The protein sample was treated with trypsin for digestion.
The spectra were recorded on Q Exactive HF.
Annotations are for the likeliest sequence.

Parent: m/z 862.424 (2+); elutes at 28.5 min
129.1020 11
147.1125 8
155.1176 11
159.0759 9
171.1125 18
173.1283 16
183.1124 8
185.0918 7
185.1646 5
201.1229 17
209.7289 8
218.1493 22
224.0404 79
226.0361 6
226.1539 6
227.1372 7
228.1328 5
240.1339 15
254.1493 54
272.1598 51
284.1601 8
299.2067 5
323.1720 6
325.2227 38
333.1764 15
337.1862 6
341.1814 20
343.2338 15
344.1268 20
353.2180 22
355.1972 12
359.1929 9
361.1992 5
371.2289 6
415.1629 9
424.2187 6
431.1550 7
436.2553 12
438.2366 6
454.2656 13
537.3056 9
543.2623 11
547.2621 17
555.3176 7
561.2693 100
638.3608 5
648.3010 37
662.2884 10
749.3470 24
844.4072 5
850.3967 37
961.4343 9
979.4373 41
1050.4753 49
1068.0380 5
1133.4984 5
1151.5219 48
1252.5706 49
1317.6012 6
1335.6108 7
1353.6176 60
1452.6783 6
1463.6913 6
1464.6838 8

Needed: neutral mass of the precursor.
It is 1722.833 Da, since (m/z − 1.00728) × 2 gives that value.

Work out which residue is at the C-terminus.
Lysine, i.e. K.

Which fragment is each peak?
{"y1": 147.1125, "y2": 218.1493, "y3": 333.1764, "y5": 561.2693, "y6": 648.3010, "y7": 749.3470, "y8": 850.3967, "y9": 979.4373, "y10": 1050.4753, "y11": 1151.5219, "y12": 1252.5706, "y13": 1353.6176, "y14": 1452.6783, "b2": 171.1125, "b3": 272.1598, "b4": 371.2289, "y1-18": 129.1020, "y2-17": 201.1229, "y5-18": 543.2623, "y9-18": 961.4343, "y13-18": 1335.6108, "b3-18": 254.1493, "b4-18": 353.2180, "b5-18": 454.2656, "b6-18": 555.3176, "a4": 343.2338, "internal-GT": 159.0759, "internal-SP": 185.0918, "internal-PMD": 344.1268, "internal-GTVT": 359.1929, "internal-PMDA": 415.1629}

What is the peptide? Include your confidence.
IGTVTTTAETTSPMDAK (confidence 0.99)